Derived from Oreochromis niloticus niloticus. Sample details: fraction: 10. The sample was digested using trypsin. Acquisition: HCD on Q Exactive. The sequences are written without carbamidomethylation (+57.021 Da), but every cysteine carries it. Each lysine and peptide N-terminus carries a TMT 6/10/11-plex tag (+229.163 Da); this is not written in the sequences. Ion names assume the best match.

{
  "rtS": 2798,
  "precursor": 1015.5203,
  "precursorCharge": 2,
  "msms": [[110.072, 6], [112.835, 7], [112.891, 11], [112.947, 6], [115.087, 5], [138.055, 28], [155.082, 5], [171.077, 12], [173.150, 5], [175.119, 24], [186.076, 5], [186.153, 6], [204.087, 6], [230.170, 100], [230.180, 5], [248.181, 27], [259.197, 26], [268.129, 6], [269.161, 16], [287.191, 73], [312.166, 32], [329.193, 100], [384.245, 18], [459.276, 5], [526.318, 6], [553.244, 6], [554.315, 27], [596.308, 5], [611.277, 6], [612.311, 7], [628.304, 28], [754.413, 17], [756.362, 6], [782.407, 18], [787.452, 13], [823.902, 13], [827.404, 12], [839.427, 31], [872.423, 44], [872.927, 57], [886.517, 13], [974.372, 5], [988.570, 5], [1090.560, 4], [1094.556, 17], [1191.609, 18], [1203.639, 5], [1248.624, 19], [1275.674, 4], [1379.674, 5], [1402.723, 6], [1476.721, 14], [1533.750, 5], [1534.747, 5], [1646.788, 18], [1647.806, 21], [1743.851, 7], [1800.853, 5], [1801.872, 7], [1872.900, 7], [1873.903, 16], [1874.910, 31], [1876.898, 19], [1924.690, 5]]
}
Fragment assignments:
175.12: y1+ +R
329.19: y3+ +PG
628.30: y6+ +P[+15.9949]GE
756.36: y8+ +GA
827.40: y9+ +A
1094.56: y12+ +PGL
1191.61: y13+ +P
596.31: y13++
1248.62: y14+ +G
1379.67: y15+ +M
1476.72: y16+ +P
1533.75: y17+ +G
1646.79: y18+ +P[+15.9949]
823.90: y18++
1743.85: y19+ +P
872.42: y19++
287.19: b1+ +G
384.25: b2+ +P
554.32: b4+ +P[+15.9949]G
782.41: b6+ +PM
839.43: b7+ +G
1090.56: b10+ +PPG
1203.64: b11+ +L
1402.72: b14+ +AGA
312.17: y3-NH3+
611.28: y6-NH3+
259.20: a1+
526.32: a4+
754.41: a6+
155.08: int. GP
171.08: int. P[+15.9949]G
268.13: int. PP[+15.9949]G
553.24: int. PP[+15.9949]GPMG
230.17: cleaved tag
872.93: y19++ 13C
1534.75: y17+ 13C
Rank 1: GPP[+15.9949]GPMGPPGLAGAP[+15.9949]GEPGR
Posterior probability: 0.75